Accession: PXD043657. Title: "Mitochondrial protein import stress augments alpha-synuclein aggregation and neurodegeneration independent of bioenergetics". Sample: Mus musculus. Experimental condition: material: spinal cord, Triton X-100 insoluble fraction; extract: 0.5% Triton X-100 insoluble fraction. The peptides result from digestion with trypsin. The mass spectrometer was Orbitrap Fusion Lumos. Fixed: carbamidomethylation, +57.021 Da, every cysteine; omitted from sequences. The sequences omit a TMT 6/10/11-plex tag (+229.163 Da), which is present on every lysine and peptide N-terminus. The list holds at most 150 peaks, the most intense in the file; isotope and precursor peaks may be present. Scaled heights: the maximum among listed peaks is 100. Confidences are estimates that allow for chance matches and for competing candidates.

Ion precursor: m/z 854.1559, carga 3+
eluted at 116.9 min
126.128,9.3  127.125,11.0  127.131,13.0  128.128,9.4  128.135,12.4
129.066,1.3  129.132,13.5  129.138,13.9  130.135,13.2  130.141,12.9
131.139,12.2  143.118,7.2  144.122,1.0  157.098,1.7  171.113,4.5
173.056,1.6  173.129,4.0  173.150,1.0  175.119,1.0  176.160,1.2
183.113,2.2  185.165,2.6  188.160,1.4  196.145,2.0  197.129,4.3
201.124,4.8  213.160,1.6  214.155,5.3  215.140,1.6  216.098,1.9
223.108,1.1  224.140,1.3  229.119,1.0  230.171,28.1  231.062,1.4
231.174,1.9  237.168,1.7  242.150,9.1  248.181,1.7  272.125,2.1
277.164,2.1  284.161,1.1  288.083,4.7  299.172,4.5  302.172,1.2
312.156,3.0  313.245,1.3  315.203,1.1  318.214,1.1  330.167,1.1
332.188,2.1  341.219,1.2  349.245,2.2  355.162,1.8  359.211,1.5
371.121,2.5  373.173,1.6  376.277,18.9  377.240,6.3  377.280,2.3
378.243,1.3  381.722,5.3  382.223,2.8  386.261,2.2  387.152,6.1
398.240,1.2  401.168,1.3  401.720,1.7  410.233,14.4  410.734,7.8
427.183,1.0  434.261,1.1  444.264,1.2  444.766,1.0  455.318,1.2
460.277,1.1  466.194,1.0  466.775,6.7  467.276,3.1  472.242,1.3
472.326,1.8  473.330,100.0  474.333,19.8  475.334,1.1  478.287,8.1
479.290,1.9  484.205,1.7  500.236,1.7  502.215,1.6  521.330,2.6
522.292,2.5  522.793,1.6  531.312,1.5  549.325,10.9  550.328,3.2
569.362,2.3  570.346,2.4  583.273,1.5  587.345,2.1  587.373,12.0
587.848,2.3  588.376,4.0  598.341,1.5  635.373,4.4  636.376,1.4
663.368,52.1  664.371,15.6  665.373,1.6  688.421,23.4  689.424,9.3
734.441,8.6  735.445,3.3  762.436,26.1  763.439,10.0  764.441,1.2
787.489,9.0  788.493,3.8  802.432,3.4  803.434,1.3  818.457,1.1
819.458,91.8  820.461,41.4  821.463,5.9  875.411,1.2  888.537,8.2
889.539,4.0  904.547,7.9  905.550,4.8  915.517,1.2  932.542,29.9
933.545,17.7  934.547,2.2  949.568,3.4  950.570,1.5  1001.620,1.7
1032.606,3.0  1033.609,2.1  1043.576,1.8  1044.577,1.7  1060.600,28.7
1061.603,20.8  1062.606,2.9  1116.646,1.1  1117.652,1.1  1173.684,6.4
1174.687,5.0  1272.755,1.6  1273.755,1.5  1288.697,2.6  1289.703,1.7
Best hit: FTANVGIQIVGDDLTVTNPK - 0.99
Chemical formula: C109[13C]8H192N26[15N]2O35 | Precursor mass error: +5.6 ppm | Share of listed intensity explained: 90% | Backbone bonds with an ion: 18 of 19 | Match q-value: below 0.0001 | Protein match: Gamma-enolase (Eno2, P17183) | Position in protein: 307-326 | Taxon: Mus musculus | Precursor neutral mass: 2559.446 Da
Matched peaks: y1 +K at 376.277, y2 +P at 473.330, y2(2+) at 237.168, y3 +N at 587.373, y4 +T at 688.421, y5 +V at 787.489, y6 +T at 888.537, y7 +L at 1001.620, y8 +D at 1116.646, y10 +GD at 1288.697, b1 +F at 377.240, b2 +T at 478.287, b3 +A at 549.325, b4 +N at 663.368, b5 +V at 762.436, b6 +G at 819.458, b7 +I at 932.542, b8 +Q at 1060.600, b9 +I at 1173.684, b10 +V at 1272.755, y2-H2O at 455.318, y3-H2O at 569.362, y3-NH3 at 570.346, b2-H2O at 460.277, b3-H2O at 531.312, b6-NH3 at 802.432, b7-NH3 at 915.517, b8-NH3 at 1043.576, a1 at 349.245, a3 at 521.330, a4 at 635.373, a5 at 734.441, a7 at 904.547, a8 at 1032.606, internal GI-CO at 143.118, internal VG at 157.098, internal GI at 171.113, internal GD at 173.056, internal TV-CO at 173.129, internal TV-H2O at 183.113, internal IV-CO at 185.165, internal LT-H2O at 197.129, internal TV at 201.124, internal IV at 213.160, internal IQ-CO at 214.155, internal LT at 215.140, internal TN at 216.098, internal DL at 229.119, internal DD at 231.062, internal IQ at 242.150, internal VGD at 272.125, internal TVT-H2O at 284.161, internal GDD at 288.083, internal GIQ at 299.172, internal TVT at 302.172, internal DLT-H2O at 312.156, internal DLT at 330.167, internal QIV at 341.219, internal VGDD at 387.152, internal VGIQ at 398.240, internal GDDL at 401.168, whole tag at 230.171, reporter ion at 126.128, reporter ion at 127.125, reporter ion at 127.131, reporter ion at 128.128, reporter ion at 128.135, reporter ion at 129.132, reporter ion at 129.138, reporter ion at 130.135, reporter ion at 130.141, reporter ion at 131.139, internal GI-CO M+1 at 144.122, whole tag M+1 at 231.174, y1 M+1 at 377.280, b1 M+1 at 378.243, y2 M+1 at 474.333, y2 M+2 at 475.334, b2 M+1 at 479.290, b3 M+1 at 550.328, y3 M+1 at 588.376, a4 M+1 at 636.376, b4 M+1 at 664.371, b4 M+2 at 665.373, y4 M+1 at 689.424, a5 M+1 at 735.445, b5 M+1 at 763.439, b5 M+2 at 764.441, y5 M+1 at 788.493, b6-NH3 M+1 at 803.434, b6 M+1 at 820.461, b6 M+2 at 821.463, y6 M+1 at 889.539, a7 M+1 at 905.550, b7 M+1 at 933.545, b7 M+2 at 934.547, a8 M+1 at 1033.609, b8-NH3 M+1 at 1044.577, b8 M+1 at 1061.603, b8 M+2 at 1062.606, y8 M+1 at 1117.652, b9 M+1 at 1174.687, b10 M+1 at 1273.755, y10 M+1 at 1289.703